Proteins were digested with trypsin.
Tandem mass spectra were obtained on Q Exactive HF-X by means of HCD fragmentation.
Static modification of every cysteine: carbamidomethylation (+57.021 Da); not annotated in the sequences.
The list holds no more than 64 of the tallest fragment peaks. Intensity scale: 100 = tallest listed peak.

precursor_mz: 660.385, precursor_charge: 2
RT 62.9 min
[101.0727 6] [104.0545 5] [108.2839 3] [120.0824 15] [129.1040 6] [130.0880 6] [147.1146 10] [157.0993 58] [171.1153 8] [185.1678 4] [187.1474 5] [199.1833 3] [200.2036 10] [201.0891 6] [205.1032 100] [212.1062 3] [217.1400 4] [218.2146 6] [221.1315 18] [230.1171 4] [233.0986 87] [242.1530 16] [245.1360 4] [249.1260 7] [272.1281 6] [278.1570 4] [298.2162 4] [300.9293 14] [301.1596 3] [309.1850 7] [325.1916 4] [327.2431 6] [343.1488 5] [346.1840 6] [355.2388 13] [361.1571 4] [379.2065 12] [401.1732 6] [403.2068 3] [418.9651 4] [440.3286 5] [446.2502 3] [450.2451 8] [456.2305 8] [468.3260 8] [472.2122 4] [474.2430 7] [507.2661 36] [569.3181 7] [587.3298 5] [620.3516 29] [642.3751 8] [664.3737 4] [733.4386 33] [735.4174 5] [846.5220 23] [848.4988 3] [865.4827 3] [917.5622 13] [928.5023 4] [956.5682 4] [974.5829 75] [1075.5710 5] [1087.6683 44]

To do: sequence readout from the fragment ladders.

The 2+ precursor ion, m/z 660.385, has neutral mass 1318.755 Da.

From the C-terminus, the y series, with water plus one proton (19.018) as its origin:
y1 147.1146: +128.0968 = K
y2 278.1570: +131.0424 = M
y3 379.2065: +101.0495 = T
y4 450.2451: +71.0386 = A
y5 507.2661: +57.0210 = G
y6 620.3516: +113.0855 = L/I
y7 733.4386: +113.0870 = L/I
y8 846.5220: +113.0834 = L/I
y9 917.5622: +71.0402 = A
y10 974.5829: +57.0207 = G
y11 1087.6683: +113.0854 = L/I
Intact peptide (MH+) less the final y ion: 232.09 = maybe M + T; order not shown

b series from the N-terminal end, starting value H+ (1.007):
b2 233.0986: +232.0913 = maybe M + T; order not shown
b3 346.1840: +113.0854 = L/I
b4 403.2068: +57.0228 = G
b5 474.2430: +71.0362 = A
b6 587.3298: +113.0868 = L/I

That gives [232.0913 Da]LGALLLGATMK; these steps do not settle the rest. Each L may be isoleucine.

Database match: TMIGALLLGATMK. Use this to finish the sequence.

TM weighs 232.088, for the gap of 232.0913.
Whole peptide: calculated 1318.735 Da, measured 1318.755.

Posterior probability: 99%
Annotation:
147.1146  y1
278.1570  y2
379.2065  y3
450.2451  y4
507.2661  y5
620.3516  y6
733.4386  y7
846.5220  y8
917.5622  y9
974.5829  y10
1087.6683  y11
233.0986  b2
346.1840  b3
403.2068  b4
474.2430  b5
587.3298  b6
129.1040  y1-H2O
130.0880  y1-NH3
956.5682  y10-H2O
456.2305  b5-H2O
569.3181  b6-H2O
205.1032  a2
446.2502  a5
171.1153  IG internal
212.1062  GAT-H2O internal
217.1400  MI-CO internal
230.1171  GAT internal
242.1530  IGA internal
245.1360  MI internal
298.2162  ALL internal
355.2388  IGAL internal
361.1571  GATM internal
104.0545  imm M